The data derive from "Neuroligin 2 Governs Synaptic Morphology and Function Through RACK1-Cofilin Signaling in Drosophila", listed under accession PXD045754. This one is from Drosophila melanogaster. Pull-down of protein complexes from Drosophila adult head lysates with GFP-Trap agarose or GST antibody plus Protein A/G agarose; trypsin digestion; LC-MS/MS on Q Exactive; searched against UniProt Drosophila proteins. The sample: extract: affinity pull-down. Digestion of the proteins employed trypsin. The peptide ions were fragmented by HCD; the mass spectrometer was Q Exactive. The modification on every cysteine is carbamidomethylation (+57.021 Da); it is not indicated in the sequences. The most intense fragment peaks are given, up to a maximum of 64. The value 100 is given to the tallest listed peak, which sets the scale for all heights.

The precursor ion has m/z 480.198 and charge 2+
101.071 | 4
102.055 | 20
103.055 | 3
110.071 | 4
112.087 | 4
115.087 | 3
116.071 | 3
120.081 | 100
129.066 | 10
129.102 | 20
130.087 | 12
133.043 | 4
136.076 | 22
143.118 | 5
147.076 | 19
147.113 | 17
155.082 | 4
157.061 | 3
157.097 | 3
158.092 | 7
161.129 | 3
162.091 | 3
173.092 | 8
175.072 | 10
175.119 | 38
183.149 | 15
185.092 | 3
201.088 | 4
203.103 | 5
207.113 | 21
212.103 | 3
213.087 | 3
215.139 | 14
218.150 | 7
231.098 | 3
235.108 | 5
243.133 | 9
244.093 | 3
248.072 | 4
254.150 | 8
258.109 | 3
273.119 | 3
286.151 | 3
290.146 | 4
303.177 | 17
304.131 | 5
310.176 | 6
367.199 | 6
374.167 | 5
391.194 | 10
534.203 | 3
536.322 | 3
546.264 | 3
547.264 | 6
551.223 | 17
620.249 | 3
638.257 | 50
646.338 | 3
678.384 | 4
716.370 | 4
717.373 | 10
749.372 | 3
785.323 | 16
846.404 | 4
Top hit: SSFSCTDR
Probability correct: 99%
Could also be: -
Modified residues: only the fixed ones | Calculated mass: 958.3814 Da | Share of listed intensity explained: 53% | Bond coverage: 6 of 7 | Neutral mass: 958.381 Da | Order not shown by the fragments: none
Identified fragments: immonium R-NH3 112.087; immonium F 120.081; immonium C(cam) 133.043; a2 147.076; b2-H2O 157.061; y1-NH3 158.092; b2 175.072; y1 175.119; int. SF-CO 207.113; int. SF 235.108; int. SC 248.072; y2-NH3 273.119; y2 290.146; b3-H2O 304.131; y3-NH3 374.167; y3 391.194; y4-NH3 534.203; y4 551.223; y5-H2O 620.249; y5 638.257; y6 785.323